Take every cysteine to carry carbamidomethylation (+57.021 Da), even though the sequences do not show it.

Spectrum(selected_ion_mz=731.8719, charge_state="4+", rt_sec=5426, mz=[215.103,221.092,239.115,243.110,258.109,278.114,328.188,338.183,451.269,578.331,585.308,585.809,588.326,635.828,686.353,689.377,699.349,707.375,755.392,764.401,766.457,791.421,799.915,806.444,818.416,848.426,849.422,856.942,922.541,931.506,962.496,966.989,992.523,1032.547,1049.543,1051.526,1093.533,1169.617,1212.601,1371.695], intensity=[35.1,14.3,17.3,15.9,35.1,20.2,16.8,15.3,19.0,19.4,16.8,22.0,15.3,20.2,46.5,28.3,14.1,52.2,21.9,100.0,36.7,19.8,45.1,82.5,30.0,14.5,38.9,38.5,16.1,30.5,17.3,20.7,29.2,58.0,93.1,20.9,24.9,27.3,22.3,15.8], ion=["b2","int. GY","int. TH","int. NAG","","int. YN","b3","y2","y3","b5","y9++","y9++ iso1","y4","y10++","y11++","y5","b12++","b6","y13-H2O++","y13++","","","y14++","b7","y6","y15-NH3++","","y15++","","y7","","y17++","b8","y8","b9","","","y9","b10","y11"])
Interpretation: DVLLHEVWGYNAGVTTHTLETHIYR
Match probability: 99%
Mods: none
Chemical formula: C133H198N36O39
Calculated mass: 2923.4617 Da
Matched intensity: 83%
Cleavages seen: 20 of 24
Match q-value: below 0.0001
Source protein: Two component transcriptional regulator, winged helix family (Pden_2374, A1B4M0)
Protein positions: 178-202
Measured neutral mass: 2923.458 Da
Stretches of unproven order: D1-V2, L4-H5, G13-V14, Y24-R25

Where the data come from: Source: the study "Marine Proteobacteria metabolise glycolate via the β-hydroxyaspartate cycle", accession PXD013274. Sample: Paracoccus denitrificans PD1222. Sample conditions: strain: PD1222; material: cells; time: mid-exponential phase; extract: SDS lysate, tryptic peptides (SP3). The enzyme used for digestion was trypsin. Run on Q Exactive.